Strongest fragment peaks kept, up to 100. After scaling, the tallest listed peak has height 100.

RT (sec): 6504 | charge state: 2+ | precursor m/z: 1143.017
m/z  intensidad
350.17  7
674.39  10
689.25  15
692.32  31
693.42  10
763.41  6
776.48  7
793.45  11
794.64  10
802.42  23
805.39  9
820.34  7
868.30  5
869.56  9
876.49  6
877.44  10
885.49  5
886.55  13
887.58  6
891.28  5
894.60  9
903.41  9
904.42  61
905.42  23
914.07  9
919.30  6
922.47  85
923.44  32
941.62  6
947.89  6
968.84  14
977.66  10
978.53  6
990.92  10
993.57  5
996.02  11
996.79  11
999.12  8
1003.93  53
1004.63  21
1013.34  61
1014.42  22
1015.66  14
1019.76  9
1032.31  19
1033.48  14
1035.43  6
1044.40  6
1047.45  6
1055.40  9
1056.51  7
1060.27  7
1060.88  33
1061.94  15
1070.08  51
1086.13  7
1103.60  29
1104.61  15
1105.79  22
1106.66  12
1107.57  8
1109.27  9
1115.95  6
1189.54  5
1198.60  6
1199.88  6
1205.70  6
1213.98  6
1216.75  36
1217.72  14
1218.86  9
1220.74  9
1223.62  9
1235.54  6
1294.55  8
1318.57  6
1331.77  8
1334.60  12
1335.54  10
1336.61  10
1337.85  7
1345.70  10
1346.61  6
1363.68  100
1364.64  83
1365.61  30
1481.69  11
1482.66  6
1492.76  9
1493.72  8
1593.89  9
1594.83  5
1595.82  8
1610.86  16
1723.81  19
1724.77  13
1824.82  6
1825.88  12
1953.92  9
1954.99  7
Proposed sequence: DKYEGVTEPEGEFELTEAIE (confidence 0.99)
Elemental formula: C100H149N21O40; Monoisotopic mass: 2284.0271 Da; Intensity explained: 43%; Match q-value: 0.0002; Stretches of unproven order: D1-V6, P9-G11, I19-E20
Assigned peaks: b6-18 674.39; b6 692.32; b6 isotope 693.42; b7-17 776.48; b7 793.45; b8-18 904.42; b8 922.47; b8 isotope 923.44; b17(2+) 977.66; b18(2+) 1013.34; b11 1205.70; b12 1334.60; b12 isotope 1335.54; y12-18 1345.70; y12-18 isotope 1346.61; y12 1363.68; y12 isotope 1364.64; b13 1481.69; b13 isotope 1482.66; y13 1492.76; y13 isotope 1493.72; y14 1593.89; y14 isotope 1594.83; b14 1610.86; b15 1723.81; b15 isotope 1724.77; b16 1824.82; b17 1953.92; b17 isotope 1954.99

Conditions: This sample is of Schizosaccharomyces pombe OY26 origin. The sample: strain: oy26; material: whole cell lysate; extract: in-gel digest with AspN. The sample was digested using Asp-N. Acquisition details: instrument LTQ Orbitrap Elite, fragmentation CID. Fragment tolerance: 0.5 m/z.